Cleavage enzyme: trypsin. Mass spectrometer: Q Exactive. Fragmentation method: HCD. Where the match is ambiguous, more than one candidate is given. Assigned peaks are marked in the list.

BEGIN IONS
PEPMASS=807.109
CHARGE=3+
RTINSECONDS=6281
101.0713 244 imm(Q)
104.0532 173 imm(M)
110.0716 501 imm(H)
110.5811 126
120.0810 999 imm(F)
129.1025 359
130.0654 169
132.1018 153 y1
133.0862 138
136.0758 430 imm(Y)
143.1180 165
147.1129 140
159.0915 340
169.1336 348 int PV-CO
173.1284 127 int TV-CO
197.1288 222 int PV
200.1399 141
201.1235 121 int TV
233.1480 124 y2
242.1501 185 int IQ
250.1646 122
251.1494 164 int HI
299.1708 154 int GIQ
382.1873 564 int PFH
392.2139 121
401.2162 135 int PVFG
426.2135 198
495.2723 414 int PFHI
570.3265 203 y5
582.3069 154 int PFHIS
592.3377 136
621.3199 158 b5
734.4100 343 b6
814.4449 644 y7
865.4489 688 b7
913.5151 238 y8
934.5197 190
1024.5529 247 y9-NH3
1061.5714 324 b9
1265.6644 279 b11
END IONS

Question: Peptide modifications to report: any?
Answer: No, none.

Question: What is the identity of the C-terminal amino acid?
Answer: It is leucine or isoleucine (L/I).

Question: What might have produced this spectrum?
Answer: KYETVIMPVFGIQVPFHISTI, high, 99%

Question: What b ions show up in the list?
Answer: b5, b6, b7, b9 and b11.

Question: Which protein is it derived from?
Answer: FACT complex subunit spt16 (dre4, Q8IRG6), residues 540 to 560.

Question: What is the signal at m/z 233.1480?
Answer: The peak at m/z 233.1480 comes from y2, that is, the last 2 residues (TI), charge 1+.

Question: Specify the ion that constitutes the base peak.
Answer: The peak at m/z 120.0810 comes from imm(F), that is, the immonium ion of phenylalanine.